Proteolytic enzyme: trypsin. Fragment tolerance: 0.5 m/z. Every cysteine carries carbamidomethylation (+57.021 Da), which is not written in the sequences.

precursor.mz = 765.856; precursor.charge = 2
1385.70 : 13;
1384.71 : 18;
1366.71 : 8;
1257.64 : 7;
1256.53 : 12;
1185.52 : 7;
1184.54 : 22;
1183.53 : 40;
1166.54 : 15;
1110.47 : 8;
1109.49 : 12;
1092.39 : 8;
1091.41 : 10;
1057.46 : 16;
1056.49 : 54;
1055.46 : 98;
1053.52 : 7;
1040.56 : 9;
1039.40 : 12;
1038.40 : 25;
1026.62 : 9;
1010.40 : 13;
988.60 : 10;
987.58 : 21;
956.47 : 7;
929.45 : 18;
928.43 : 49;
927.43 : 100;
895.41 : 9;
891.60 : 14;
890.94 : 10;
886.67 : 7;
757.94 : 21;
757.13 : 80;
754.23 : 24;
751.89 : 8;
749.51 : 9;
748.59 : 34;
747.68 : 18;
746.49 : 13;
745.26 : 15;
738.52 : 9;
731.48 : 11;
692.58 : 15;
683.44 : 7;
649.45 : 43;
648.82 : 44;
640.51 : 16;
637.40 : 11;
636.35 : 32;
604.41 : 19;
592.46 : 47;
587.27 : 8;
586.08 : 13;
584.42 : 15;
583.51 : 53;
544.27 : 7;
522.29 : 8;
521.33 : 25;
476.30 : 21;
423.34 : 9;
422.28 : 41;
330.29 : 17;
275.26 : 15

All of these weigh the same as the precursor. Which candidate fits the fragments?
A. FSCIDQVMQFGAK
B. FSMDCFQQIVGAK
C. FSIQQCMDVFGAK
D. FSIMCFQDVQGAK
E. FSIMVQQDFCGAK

Candidate C.

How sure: almost certain, 99%
Annotation: 927.43 is y8, 1055.46 is y9, 757.13 is precursor-18^2+, 1056.49 is y9 isotope, 928.43 is y8 isotope, 592.46 is y10^2+, 648.82 is y11^2+, 422.28 is y4, 1183.53 is y10, 636.35 is y6, 521.33 is y5, 1184.54 is y10 isotope, 476.30 is b4, 604.41 is b5, 1384.71 is b12, 330.29 is b3-18, 1166.54 is y10-17, 275.26 is y3, 692.58 is y12^2+, 1385.70 is b12 isotope, 1010.40 is b8, 1256.53 is b10, 1109.49 is b9, 637.40 is y6 isotope, 1091.41 is b9-18, 423.34 is y4 isotope, 895.41 is b7, 1110.47 is b9 isotope, 522.29 is y5 isotope, 683.44 is y12-18^2+, 1257.64 is b10 isotope